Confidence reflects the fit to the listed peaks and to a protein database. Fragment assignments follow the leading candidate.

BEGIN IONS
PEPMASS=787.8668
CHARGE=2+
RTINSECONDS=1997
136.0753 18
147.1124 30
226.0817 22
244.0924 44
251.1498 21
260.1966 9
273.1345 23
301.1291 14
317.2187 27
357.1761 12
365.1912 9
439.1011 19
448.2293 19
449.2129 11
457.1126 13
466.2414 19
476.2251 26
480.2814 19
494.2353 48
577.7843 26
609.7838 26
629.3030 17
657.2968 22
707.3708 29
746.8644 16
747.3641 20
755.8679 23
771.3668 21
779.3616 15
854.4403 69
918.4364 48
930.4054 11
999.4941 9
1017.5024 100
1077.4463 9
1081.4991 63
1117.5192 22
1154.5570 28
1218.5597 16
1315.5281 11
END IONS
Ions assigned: 147.11 is y(1); 260.20 is y(2); 317.22 is y(3); 480.28 is y(4); 771.37 is y(7); 918.44 is y(8); 1081.50 is y(9); 1218.56 is y(10); 609.78 is y(10)^2; 244.09 is b(2); 357.18 is b(3); 494.24 is b(4); 657.30 is b(5); 1315.53 is b(11); 707.37 is y(7)-64; 854.44 is y(8)-64; 1017.50 is y(9)-64; 1154.56 is y(10)-64; 577.78 is y(10)-64^2; 226.08 is b(2)-18; 476.23 is b(4)-18; 930.41 is b(8)-18; 1077.45 is b(9)-18; 466.24 is a(4); 629.30 is a(5); 755.87 is precursor-64^2; 779.36 is precursor-17^2; 251.15 is int LH; 273.13 is int HY-28; 301.13 is int HY; 365.19 is int NLH; 136.08 is immonium Y
Possible sequences:
1. ENLHYFGSM[+15.9949]YGLK (99%)
Chemical formula: C72H103N17O21S
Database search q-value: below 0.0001
Organism: Flavobacterium johnsoniae
Measured neutral mass: 1573.719 Da
Stretches of unproven order: E1-N2, G7-M9

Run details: The sample was prepared from Flavobacterium johnsoniae UW101. Sample conditions: strain: UW101; extract: SDS-PAGE gel bands, trypsin digest. Peptides were produced with trypsin as the protease. Instrument for these spectra: Orbitrap Fusion Lumos.